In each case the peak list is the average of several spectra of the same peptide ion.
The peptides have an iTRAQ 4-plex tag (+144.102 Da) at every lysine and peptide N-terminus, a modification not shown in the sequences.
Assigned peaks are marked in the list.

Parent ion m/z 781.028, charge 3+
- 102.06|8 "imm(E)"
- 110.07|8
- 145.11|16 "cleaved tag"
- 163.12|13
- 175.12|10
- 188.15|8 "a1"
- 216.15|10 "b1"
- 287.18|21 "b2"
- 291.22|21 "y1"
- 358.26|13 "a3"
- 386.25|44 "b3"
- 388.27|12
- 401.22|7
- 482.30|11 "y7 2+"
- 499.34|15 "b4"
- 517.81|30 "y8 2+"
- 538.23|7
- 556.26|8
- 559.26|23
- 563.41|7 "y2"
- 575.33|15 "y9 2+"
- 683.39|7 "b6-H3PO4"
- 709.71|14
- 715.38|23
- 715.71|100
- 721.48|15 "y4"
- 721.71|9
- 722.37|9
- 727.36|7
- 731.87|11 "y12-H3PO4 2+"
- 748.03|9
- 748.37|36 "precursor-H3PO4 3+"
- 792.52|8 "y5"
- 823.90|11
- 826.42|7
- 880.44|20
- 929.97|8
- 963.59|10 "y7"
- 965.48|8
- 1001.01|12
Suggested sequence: AAVLS[+79.9663]DS[+79.9663]EDDAGNASAKK
Posterior probability: 0.99
Lower-ranked matches: none in contention
Modifications: phosphorylation on S5 and phosphorylation on S7
Matched intensity: 48%
Organism: Mus musculus

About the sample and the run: Derived from Mus musculus. For these spectra the fragmentation method was HCD.